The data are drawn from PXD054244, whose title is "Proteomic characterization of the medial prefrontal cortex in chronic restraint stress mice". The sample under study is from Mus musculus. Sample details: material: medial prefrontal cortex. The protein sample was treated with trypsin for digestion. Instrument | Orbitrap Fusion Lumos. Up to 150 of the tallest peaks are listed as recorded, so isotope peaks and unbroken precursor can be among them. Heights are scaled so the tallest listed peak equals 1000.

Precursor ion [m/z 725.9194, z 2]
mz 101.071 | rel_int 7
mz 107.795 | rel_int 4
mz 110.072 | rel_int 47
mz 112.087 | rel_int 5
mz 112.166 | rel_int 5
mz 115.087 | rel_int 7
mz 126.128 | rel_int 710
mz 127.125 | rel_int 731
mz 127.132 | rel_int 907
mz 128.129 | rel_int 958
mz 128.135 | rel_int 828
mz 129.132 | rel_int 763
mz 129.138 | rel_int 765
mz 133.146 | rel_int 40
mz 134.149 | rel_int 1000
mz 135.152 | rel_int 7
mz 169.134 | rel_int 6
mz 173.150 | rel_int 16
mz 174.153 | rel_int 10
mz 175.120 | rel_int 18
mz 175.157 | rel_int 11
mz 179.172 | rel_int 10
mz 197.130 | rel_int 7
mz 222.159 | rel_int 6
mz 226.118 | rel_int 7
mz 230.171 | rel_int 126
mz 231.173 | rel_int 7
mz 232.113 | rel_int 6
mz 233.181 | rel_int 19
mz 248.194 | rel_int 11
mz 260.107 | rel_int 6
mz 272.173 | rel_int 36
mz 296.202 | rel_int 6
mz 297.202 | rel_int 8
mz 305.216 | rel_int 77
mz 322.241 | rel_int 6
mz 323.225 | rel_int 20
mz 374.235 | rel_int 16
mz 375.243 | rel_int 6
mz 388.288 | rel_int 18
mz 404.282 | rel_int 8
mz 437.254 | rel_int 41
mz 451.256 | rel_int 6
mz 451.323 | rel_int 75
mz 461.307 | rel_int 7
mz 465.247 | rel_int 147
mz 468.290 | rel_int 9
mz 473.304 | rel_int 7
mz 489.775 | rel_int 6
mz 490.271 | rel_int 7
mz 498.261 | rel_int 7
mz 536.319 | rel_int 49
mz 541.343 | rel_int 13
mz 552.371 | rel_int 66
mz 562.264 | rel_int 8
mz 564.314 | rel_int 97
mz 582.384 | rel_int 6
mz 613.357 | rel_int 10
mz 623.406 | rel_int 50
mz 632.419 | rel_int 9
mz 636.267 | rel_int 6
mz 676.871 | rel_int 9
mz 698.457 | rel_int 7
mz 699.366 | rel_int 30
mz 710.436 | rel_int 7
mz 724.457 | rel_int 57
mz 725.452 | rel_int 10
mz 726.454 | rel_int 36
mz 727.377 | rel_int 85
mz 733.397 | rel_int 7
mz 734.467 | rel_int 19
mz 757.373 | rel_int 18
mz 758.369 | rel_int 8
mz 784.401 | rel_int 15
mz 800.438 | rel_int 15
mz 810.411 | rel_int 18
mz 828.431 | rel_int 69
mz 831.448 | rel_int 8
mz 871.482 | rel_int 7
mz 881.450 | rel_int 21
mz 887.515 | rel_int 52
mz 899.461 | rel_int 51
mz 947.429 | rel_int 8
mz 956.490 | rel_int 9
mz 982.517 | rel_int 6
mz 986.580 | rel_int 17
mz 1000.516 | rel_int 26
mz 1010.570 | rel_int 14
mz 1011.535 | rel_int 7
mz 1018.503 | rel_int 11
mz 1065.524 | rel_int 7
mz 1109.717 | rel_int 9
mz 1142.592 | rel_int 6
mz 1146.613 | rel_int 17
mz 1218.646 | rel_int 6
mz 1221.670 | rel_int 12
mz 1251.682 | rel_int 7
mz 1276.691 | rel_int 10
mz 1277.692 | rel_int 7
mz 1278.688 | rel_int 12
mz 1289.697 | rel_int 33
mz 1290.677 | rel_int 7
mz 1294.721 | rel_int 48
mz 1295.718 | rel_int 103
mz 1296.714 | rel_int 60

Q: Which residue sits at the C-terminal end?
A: K (lysine).

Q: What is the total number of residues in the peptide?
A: It has 7 residues.

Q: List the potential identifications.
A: [TMTpro]-C[Carbamidomethyl]VYTATK[TMTpro] 95%

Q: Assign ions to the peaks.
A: 451.323 [y1] | 552.371 [y2] | 623.406 [y3] | 887.515 [y5] | 986.580 [y6] | 465.247 [b1] | 564.314 [b2] | 828.431 [b4] | 899.461 [b5] | 1000.516 [b6] | 810.411 [b4-H2O] | 881.450 [b5-H2O] | 982.517 [b6-H2O] | 437.254 [a1] | 536.319 [a2] | 305.216 [intact tag] | 126.128 [reporter] | 127.125 [reporter] | 127.132 [reporter] | 128.129 [reporter] | 128.135 [reporter] | 129.132 [reporter] | 129.138 [reporter] | 133.146 [reporter] | 134.149 [reporter] | 135.152 [reporter]

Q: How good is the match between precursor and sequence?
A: Error in ppm: +6.6 (calculated m/z 725.9146).

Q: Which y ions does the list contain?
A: y1, y2, y3, y5 and y6.

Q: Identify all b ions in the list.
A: b1, b2, b4, b5 and b6.